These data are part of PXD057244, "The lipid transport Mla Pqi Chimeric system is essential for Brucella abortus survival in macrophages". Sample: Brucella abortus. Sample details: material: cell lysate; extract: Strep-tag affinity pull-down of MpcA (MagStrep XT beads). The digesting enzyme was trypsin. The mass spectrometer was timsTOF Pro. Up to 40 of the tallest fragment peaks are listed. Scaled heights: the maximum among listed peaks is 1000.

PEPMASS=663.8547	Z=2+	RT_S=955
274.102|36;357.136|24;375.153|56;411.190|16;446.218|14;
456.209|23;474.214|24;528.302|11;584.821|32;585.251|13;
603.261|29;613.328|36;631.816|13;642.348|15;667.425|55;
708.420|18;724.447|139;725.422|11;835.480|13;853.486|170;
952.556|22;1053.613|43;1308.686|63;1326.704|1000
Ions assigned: [(667.425, "y6"), (724.447, "y7 +G"), (853.486, "y8 +E"), (952.556, "y9 +V"), (1053.613, "y10 +T"), (584.821, "y11^2+ +D"), (613.328, "y12^2+ +G"), (274.102, "b3 +TGD"), (375.153, "b4 +T"), (474.214, "b5 +V"), (603.261, "b6 +E"), (835.480, "y8-H2O"), (357.136, "b4-H2O"), (456.209, "b5-H2O"), (585.251, "b6-H2O"), (1326.704, "precursor")]
Ranked matches:
1) TGDTVEGPIRGPK (very strong)
Modified residues: none | Formula: C56H95N17O20 | Calculated mass: 1325.6939 Da | Bond coverage: 7 of 12 | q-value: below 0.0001 | Source protein: Transcription termination factor Rho (rho, Q57AJ4) | Species: Brucella abortus | Neutral mass: 1325.695 Da | Stretches of unproven order: P8-K13